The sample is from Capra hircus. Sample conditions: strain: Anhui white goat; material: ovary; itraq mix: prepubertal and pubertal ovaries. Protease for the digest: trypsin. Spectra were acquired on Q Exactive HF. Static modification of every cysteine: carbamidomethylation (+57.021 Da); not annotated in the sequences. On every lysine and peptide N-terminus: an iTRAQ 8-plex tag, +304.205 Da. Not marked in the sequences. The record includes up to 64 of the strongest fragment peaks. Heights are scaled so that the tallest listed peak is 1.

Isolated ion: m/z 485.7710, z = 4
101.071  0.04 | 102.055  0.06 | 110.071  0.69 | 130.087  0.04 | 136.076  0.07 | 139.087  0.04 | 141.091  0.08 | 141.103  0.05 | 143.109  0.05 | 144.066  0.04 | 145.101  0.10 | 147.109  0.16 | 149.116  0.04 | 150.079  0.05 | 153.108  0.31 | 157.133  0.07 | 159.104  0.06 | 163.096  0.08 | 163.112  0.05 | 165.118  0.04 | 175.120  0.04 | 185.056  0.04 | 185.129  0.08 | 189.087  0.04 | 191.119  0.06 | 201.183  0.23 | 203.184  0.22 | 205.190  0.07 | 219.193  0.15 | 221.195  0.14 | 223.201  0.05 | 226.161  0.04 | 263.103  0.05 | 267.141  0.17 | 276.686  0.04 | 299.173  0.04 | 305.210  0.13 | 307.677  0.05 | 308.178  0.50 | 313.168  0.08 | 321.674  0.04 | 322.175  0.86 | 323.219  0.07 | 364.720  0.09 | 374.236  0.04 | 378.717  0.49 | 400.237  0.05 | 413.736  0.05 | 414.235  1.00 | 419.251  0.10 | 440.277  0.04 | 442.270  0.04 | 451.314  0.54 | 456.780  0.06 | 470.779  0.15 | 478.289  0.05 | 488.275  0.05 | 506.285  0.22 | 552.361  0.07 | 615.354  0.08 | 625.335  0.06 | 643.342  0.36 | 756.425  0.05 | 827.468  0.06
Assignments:
- y_1 +K, 451.314
- y_1^2, 226.161
- y_2 +T, 552.361
- y_2^2, 276.686
- b_1 +N, 419.251
- b_2 +S, 506.285
- b_3 +H, 643.342
- b_3^2, 322.175
- b_4 +I, 756.425
- b_4^2, 378.717
- b_5 +A, 827.468
- b_5^2, 414.235
- b_6^2 +I, 470.779
- b_2-H2O, 488.275
- b_3-H2O, 625.335
- b_3-H2O^2, 313.168
- a_2, 478.289
- a_3, 615.354
- int. IA-CO, 157.133
- int. IA, 185.129
- int. FD, 263.103
- H immonium, 110.071
- tag ion, 305.210
Best candidate: NSHIAIAFDDTK - confident
PTMs: only the fixed ones
Mass error: -3.9 ppm
Explained intensity: 59%
Bond coverage: 8 of 11
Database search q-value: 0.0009
Order not shown by the fragments: A7-D10